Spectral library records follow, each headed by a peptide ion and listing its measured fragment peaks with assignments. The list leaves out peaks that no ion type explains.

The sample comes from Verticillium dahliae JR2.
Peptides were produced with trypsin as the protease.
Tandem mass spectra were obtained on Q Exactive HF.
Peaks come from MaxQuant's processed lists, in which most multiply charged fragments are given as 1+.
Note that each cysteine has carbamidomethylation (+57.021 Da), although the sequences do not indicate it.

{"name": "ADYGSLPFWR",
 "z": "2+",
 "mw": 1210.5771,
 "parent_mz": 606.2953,
 "Mz": [1025.51,862.46,805.44,718.40,588.29,508.27,476.18,361.20,344.17,308.12,290.11,279.10,251.10,245.13,221.09,217.13,193.10,187.07,175.12,159.09,159.08,136.08,120.08,86.10],
 "intensity": [8,39,19,13,8,4,2,4,6,7,9,2,9,5,12,1,2,12,14,2,9,100,2,15],
 "assignment": ["y8","y7","y6","y5","y4-NH3","y3","b5-H2O","y2","y2-NH3","internal-YGS","internal-YGS-H2O","internal-DY","internal-DY-CO","internal-PF","internal-YG","internal-PF-CO","internal-YG-CO","b2","y1","immonium W","a2","immonium Y","immonium F","immonium L/I"]}
ID confidence: 99%

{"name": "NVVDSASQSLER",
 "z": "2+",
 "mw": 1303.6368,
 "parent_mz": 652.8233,
 "Mz": [1091.53,992.47,877.44,790.40,719.37,632.34,504.28,313.19,304.16,243.13,215.14,215.10,214.12,186.12,175.12,102.06,101.07],
 "intensity": [35,35,20,5,11,2,2,9,1,1,2,2,47,100,11,2,1],
 "assignment": ["y10","y9","y8","y7","y6","y5","y4","b3","y2","internal-LE","internal-LE-CO","internal-VD","b2","a2","y1","immonium E","immonium Q"]}
ID confidence: 99%

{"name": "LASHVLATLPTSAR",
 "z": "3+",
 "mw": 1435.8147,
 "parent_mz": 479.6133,
 "Mz": [793.45,775.45,727.41,692.41,626.36,621.37,531.29,513.27,508.29,434.24,409.22,333.19,225.10,199.11,175.12,171.11,158.09,157.13,110.07],
 "intensity": [8,17,6,6,5,6,100,11,18,24,4,11,4,4,16,11,4,4,6],
 "assignment": ["b8","b8-H2O","y7-H2O","b7","y6-H2O","b6","y5","y5-H2O","b5","y4","b4","y3","internal-SH","internal-PT","y1","internal-PT-CO","y1-NH3","a2","immonium H"]}
ID confidence: 99%

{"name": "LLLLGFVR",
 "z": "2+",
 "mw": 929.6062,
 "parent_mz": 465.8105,
 "Mz": [817.52,704.45,591.36,574.34,478.28,461.25,421.26,340.26,318.18,284.20,274.19,257.16,227.18,205.10,199.18,175.12,120.08,86.10,72.08],
 "intensity": [6,60,40,1,45,1,2,9,1,1,3,4,67,2,97,13,3,100,1],
 "assignment": ["y7","y6","y5","y5-NH3","y4","y4-NH3","y3","b3","internal-LGF","internal-LLG","y2","y2-NH3","b2","internal-GF","a2","y1","immonium F","immonium L/I","immonium V"]}
ID confidence: 99%

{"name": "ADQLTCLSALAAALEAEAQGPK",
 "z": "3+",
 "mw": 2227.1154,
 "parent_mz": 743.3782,
 "Mz": [1155.60,1144.57,1126.54,1084.56,1073.52,1055.51,1013.52,960.44,942.48,829.41,811.40,700.36,629.32,529.26,511.25,500.28,429.25,428.21,412.22,315.13,314.17,301.19,256.16,244.17,244.09,243.14,215.14,214.12,201.09,187.07,185.13,157.13],
 "intensity": [22,17,14,32,7,10,40,28,69,100,10,91,39,12,6,38,16,15,16,40,7,61,8,16,6,13,10,6,8,11,16,12],
 "assignment": ["y12","b11","b11-H2O","y11","b10","b10-H2O","y10","b9","y9","y8","y8-H2O","y7","y6","b5","b5-H2O","y5","y4","b4","y4-NH3","b3","internal-ALE","y3","internal-ALA","y2","internal-DQ","internal-LE","internal-LT","internal-AAA","internal-EA","b2","internal-AL","internal-AL-CO"]}
ID confidence: 99%